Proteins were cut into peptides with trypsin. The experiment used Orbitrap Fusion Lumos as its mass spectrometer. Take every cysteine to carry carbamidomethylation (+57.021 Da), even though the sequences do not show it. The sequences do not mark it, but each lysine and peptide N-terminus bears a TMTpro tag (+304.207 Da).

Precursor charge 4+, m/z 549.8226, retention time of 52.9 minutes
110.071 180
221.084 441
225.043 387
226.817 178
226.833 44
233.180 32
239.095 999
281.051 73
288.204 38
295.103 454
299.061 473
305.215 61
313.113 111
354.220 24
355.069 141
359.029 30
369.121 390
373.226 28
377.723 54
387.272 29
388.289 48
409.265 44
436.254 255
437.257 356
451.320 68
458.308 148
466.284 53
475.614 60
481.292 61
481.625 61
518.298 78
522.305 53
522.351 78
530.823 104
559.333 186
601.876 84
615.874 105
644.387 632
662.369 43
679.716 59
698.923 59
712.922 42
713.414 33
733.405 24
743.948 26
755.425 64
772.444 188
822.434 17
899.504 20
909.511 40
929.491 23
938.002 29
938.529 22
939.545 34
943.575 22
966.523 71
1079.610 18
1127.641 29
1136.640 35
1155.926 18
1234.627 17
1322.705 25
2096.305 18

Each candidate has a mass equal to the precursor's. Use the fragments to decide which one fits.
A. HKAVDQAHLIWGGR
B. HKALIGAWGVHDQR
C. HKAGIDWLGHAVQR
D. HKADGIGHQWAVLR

Choose D, HKADGIGHQWAVLR.

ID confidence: 99%
Peaks accounted for: 288.204 = y2 +LR, 387.272 = y3 +V, 458.308 = y4 +A, 644.387 = y5 +W, 772.444 = y6 +Q, 909.511 = y7 +H, 966.523 = y8 +G, 1079.610 = y9 +I, 1136.640 = y10 +G, 1322.705 = y12 +AD, 530.823 = b4++, 354.220 = b4+++, 559.333 = b5++ +G, 373.226 = b5+++, 615.874 = b6++ +I, 712.922 = b8++ +GH, 475.614 = b8+++, 518.298 = b9+++ +Q, 755.425 = y6-NH3, 1234.627 = y11-NH3, 522.305 = b4-NH3++, 110.071 = imm(H), 305.215 = whole tag